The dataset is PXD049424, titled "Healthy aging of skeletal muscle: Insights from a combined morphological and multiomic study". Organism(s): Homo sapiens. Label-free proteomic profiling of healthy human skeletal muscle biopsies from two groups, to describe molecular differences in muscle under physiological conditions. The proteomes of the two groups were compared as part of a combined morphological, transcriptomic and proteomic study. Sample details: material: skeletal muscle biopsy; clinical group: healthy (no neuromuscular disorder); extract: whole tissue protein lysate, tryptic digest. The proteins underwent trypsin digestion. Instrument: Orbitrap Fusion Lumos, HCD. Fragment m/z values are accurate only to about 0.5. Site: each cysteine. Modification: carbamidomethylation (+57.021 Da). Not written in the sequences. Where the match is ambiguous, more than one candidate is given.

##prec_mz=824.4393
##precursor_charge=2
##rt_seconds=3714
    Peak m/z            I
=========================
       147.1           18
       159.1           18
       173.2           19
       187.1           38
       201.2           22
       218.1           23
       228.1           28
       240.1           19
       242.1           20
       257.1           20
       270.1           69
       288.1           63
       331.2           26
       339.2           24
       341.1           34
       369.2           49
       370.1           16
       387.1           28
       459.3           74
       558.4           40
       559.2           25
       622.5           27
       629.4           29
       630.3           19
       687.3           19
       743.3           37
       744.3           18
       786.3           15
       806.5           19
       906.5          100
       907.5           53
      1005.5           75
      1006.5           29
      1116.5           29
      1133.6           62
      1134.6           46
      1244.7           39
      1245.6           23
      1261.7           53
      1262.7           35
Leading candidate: GQ(deam)TVQQVYNAVGALAK (near certain, 98%)
Share of listed intensity explained: 78%
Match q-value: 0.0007
Precursor neutral mass: 1646.864 Da
Order taken from the database: G1-Q2, G12-A13
Matched peaks: y(1) 147.1, y(2) 218.1, y(3) 331.2, y(5) 459.3, y(6) 558.4, y(7) 629.4, y(8) 743.3, y(9) 906.5, y(10) 1005.5, y(11) 1133.6, y(12) 1261.7, b(2) 187.1, b(3) 288.1, b(4) 387.1, y(2)-NH3 201.2, y(11)-NH3 1116.5, y(12)-NH3 1244.7, b(3)-H2O 270.1, b(4)-H2O 369.2, a(2) 159.1, y(8) 13C 744.3, y(9) 13C 907.5, y(10) 13C 1006.5, y(11) 13C 1134.6, y(12)-NH3 13C 1245.6, y(12) 13C 1262.7